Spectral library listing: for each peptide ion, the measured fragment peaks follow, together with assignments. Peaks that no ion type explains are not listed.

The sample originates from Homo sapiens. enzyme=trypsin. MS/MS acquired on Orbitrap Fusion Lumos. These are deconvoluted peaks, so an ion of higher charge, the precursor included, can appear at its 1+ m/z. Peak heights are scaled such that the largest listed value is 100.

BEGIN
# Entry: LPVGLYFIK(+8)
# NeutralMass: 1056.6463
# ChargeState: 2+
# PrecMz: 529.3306
#M/Z	Int.	Annotation
120.081	20	immonium F
136.076	14	immonium Y
155.127	9	y(1)
169.134	21	int. PV-CO
183.149	20	a(2)
197.129	13	int. PV
211.144	22	b(2)
472.789	93	y(8)(2+)
748.449	100	y(6)
847.516	86	y(7)
944.572	17	y(8)
END
Confidence in the match: 0.98

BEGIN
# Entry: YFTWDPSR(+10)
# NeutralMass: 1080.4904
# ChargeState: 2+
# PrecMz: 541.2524
#M/Z	Int.	Annotation
120.081	11	immonium F
136.075	22	immonium Y
159.092	6	immonium W
283.144	44	a(2)
311.139	18	b(2)
369.212	22	y(3)
377.182	3	y(6)-H2O(2+)
412.186	6	b(3)
459.719	4	y(7)(2+)
484.239	12	y(4)
670.319	27	y(5)
771.366	100	y(6)
900.421	13	y(7)-H2O
918.434	12	y(7)
END
Confidence in the match: 0.99

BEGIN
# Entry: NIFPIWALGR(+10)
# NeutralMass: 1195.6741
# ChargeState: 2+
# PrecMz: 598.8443
#M/Z	Int.	Annotation
120.081	6	immonium F
183.149	2	int. PI-CO
200.140	39	a(2)
211.144	2	int. PI
228.135	25	b(2)
245.129	1	int. FP
355.233	1	y(3)
357.192	1	b(3)-H2O
358.176	1	b(3)-NH3
358.214	1	int. IFP
375.203	10	b(3)
426.271	4	y(4)
612.350	11	y(5)
725.434	6	y(6)
822.487	100	y(7)
969.555	70	y(8)
END
Confidence in the match: 0.99